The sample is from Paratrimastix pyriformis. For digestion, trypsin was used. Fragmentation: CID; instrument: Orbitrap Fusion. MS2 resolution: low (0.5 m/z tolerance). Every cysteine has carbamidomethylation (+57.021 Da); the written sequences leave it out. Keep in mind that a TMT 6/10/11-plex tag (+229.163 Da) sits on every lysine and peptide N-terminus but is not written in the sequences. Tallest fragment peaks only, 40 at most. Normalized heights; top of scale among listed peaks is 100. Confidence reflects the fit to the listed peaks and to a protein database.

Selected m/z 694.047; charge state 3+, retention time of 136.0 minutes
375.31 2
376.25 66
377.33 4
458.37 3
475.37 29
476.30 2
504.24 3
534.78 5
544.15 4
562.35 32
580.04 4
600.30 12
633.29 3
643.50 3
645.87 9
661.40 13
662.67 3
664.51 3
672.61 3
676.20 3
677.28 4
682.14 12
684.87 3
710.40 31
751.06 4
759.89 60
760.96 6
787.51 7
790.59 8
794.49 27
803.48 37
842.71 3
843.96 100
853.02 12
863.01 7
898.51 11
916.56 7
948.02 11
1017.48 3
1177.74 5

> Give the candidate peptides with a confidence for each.
DISEIETCLEVSVK (99%)

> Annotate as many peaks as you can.
y1+ = 376.25, y2+ = 475.37, y3+ = 562.35, y4+ = 661.40, y5+ = 790.59, b5+ = 787.51, b6+ = 916.56, b7+ = 1017.48, b8+ = 1177.74, b9++ = 645.87, b10++ = 710.40, b11++ = 759.89, b12++ = 803.48, b13++ = 853.02, y4-H2O+ = 643.50, b6-H2O+ = 898.51, b11-H2O++ = 751.06, b12-H2O++ = 794.49, b13-H2O++ = 843.96, y1+ iso1 = 377.33, y2+ iso1 = 476.30